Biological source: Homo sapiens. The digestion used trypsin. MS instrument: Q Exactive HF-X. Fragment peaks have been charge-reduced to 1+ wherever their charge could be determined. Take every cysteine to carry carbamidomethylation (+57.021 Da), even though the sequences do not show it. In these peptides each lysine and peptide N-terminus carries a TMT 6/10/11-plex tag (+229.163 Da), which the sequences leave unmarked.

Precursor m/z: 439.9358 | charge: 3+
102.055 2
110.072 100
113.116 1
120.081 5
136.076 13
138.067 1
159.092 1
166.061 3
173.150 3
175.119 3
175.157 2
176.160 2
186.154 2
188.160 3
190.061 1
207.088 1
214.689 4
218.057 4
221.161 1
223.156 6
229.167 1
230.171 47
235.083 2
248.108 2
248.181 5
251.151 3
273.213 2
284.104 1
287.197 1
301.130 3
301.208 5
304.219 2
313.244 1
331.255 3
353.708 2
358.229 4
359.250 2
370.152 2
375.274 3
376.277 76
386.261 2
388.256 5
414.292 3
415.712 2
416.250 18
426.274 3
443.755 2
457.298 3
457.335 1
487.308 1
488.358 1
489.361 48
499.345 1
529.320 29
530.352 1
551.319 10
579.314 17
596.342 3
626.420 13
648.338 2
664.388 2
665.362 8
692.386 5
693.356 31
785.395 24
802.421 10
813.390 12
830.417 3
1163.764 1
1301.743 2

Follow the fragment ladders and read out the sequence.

Charge 3+ and m/z 439.9358 put the neutral mass of the precursor at 1316.786 Da.

y ladder (C-terminus first), start = water + proton (19.018):
y1 376.277: +357.259 = K(+229.16)
y2 489.361: +113.084 = L/I
y3 626.420: +137.059 = H
Going from the last y ion to the whole peptide (MH+): 691.37 = an unassigned stretch

Reading the b ions from the N-terminus, with a proton (1.007) as the start:
b1 301.208: +300.201 = A with the terminal +229.16
b2 414.292: +113.084 = L/I
b3 529.320: +115.028 = D
b4 692.386: +163.066 = Y
Last b -> MH+ - H2O (whole peptide): 607.40 = an unassigned stretch

For the matched peptide, AIDYHLK, the calculated mass is 1316.786 Da. The mass differences alone cannot distinguish L from I.

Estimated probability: 0.99
Peaks accounted for: Imm-H (110.072), y1 (376.277), y2 (489.361), tag ion (230.171), b3 (529.320), y3 (626.420), Imm-Y (136.076), int. HL-CO (223.156), b4 (692.386), b1 (301.208), b2 (414.292), int. YH (301.130), int. HL (251.151), a1 (273.213), y1-NH3 (359.250), a4 (664.388), y5-H2O++ (443.755)